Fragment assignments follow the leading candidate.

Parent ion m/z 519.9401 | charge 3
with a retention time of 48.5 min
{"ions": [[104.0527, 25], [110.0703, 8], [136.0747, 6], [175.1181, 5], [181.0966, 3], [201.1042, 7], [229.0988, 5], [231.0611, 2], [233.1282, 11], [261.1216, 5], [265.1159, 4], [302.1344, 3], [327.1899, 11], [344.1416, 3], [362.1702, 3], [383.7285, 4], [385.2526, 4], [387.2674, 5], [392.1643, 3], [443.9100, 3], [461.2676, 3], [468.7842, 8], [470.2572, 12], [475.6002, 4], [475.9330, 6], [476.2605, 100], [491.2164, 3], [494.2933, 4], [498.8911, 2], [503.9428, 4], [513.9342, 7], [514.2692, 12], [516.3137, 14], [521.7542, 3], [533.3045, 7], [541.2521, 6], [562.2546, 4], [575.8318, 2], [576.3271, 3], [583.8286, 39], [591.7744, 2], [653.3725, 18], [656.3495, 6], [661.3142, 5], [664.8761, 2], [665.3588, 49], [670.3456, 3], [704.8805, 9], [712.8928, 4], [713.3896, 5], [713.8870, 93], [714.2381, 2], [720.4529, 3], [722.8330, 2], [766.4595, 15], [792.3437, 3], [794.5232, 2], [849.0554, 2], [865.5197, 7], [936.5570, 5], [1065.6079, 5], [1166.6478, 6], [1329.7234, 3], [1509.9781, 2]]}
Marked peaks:
175.1181: y1 +R
387.2674: y3 +VL
516.3137: y4 +E
653.3725: y5 +H
327.1899: y5(2+)
766.4595: y6 +L
383.7285: y6(2+)
865.5197: y7 +V
936.5570: y8 +A
468.7842: y8(2+)
1065.6079: y9 +E
533.3045: y9(2+)
1166.6478: y10 +T
583.8286: y10(2+)
1329.7234: y11 +Y
665.3588: y11(2+)
443.9100: y11(3+)
713.8870: y12(2+) +P
476.2605: y12(3+)
229.0988: b2 +MP
392.1643: b3 +Y
521.7542: b9(2+)
656.3495: y11-H2O(2+)
704.8805: y12-H2O(2+)
201.1042: a2
513.9342: prec-H2O(3+)
514.2692: prec-NH3(3+)
233.1282: PY-CO internal
261.1216: PY internal
265.1159: YT internal
302.1344: TEA internal
362.1702: PYT internal
491.2164: PYTE internal
661.3142: PYTEAV internal
104.0527: immonium M
110.0703: immonium H
136.0747: immonium Y
Peptide candidates:
  MPYTEAVLHEVLR (0.99)
Mods: none
Calculated monoisotopic mass: 1556.8021 Da
Precursor error: -2.3 ppm
Neutral mass: 1556.798 Da

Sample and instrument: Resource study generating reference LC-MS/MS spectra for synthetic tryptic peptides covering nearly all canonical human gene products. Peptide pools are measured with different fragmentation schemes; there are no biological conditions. Conditions of this sample: run type: standard. Peptides were fragmented with HCD. The sample consists of synthetic peptides.